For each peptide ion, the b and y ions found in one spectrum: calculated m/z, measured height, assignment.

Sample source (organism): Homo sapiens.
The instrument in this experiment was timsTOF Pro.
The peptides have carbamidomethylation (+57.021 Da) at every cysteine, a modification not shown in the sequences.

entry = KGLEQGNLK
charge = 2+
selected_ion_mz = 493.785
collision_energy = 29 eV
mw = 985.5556
Peak	mass/charge	height	assignment
1	428.250	211	b4
2	556.309	619	b5
3	559.320	513	y5
4	613.330	433	b6
5	688.362	254	y6
6	727.373	999	b7
7	801.446	270	y7
8	840.457	444	b8
9	858.468	745	y8

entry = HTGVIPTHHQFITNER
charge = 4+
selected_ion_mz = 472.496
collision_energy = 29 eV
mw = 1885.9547
Peak	mass/charge	height	assignment
1	198.106	242	b4^2+
2	239.114	359	b2
3	304.162	197	y2
4	395.204	502	b4
5	418.204	247	y3
6	490.757	359	b9^2+
7	508.288	380	b5
8	519.252	999	y4
9	522.765	335	y8^2+
10	554.786	372	b10^2+
11	605.341	380	b6
12	632.336	223	y5
13	706.388	213	b7
14	735.386	465	b13^2+
15	779.405	229	y6
16	843.447	151	b8
17	907.463	340	y7
18	1044.522	330	y8

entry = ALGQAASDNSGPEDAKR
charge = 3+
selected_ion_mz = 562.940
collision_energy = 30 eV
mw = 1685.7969
Peak	mass/charge	height	assignment
1	374.251	600	y3
2	441.246	436	b5
3	487.239	459	y9^2+
4	489.278	75	y4
5	544.752	384	y10^2+
6	599.315	171	b7
7	623.787	362	y12^2+
8	659.305	693	y13^2+
9	715.373	242	y6
10	723.334	503	y14^2+
11	751.845	354	y15^2+
12	772.395	999	y7
13	859.427	82	y8
14	973.470	186	y9
15	1088.497	198	y10
16	1175.529	186	y11
17	1246.566	339	y12

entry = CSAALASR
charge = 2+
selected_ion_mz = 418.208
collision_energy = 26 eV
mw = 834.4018
Peak	mass/charge	height	assignment
1	248.070	500	b2
2	262.151	586	y2
3	319.107	370	b3
4	333.188	679	y3
5	446.272	666	y4
6	517.309	999	y5
7	588.346	333	y6
8	675.378	641	y7

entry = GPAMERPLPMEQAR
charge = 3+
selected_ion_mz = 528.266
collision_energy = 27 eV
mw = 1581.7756
Peak	mass/charge	height	assignment
1	475.250	272	b9^2+
2	503.257	190	y4
3	613.819	619	y10^2+
4	634.298	310	y5
5	679.339	438	y11^2+
6	714.858	999	y12^2+
7	731.350	297	y6
8	763.384	388	y13^2+
9	852.440	277	b8
10	941.487	252	y8

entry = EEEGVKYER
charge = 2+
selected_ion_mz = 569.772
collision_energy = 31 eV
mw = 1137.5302
Peak	mass/charge	height	assignment
1	445.157	647	b4
2	467.225	605	y3
3	544.225	239	b5
4	595.320	999	y4
5	694.388	591	y5
6	751.410	647	y6
7	880.452	506	y7
8	964.426	549	b8
9	1009.495	591	y8

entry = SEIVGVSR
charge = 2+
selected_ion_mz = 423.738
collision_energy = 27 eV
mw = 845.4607
Peak	mass/charge	height	assignment
1	262.151	400	y2
2	361.219	220	y3
3	418.241	507	y4
4	517.309	999	y5
5	630.393	408	y6
6	672.356	268	b7

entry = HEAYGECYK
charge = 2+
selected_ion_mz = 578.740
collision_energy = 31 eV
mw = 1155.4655
Peak	mass/charge	height	assignment
1	267.109	134	b2
2	310.176	362	y2
3	338.146	260	b3
4	470.207	579	y3
5	501.209	265	b4
6	558.231	149	b5
7	599.249	372	y4
8	656.271	774	y5
9	687.273	266	b6
10	819.334	615	y6
11	847.304	265	b7
12	890.371	999	y7
13	1010.367	61	b8
14	1019.414	628	y8

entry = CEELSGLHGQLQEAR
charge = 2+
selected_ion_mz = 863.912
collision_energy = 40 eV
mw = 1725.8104
Peak	mass/charge	height	assignment
1	375.199	547	y3
2	619.239	528	b5
3	801.421	999	y7
4	938.480	698	y8
5	1108.586	207	y10
6	1195.618	405	y11

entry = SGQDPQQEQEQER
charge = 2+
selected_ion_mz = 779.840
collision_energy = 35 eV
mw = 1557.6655
Peak	mass/charge	height	assignment
1	304.162	694	y2
2	388.146	508	b4
3	432.220	423	y3
4	485.199	593	b5
5	613.258	999	b6
6	689.321	754	y5
7	741.316	356	b7
8	818.364	779	y6
9	870.359	610	b8
10	946.422	508	y7
11	1171.534	737	y9
12	1286.561	364	y10
13	1414.619	415	y11

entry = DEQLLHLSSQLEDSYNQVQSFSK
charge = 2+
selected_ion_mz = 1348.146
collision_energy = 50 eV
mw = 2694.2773
Peak	mass/charge	height	assignment
1	468.245	752	y4
2	486.219	494	b4
3	596.304	999	y5
4	849.446	741	b7
5	937.474	360	y8
6	1187.569	453	y10

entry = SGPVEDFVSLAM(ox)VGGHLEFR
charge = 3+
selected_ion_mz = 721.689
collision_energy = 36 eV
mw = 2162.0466
Peak	mass/charge	height	assignment
1	666.840	804	y12^2+
2	701.373	907	y5
3	758.394	999	y6
4	789.909	758	y14^2+
5	914.484	850	y8
6	1061.520	597	y9
7	1132.557	586	y10
8	1245.641	207	y11
9	1332.673	517	y12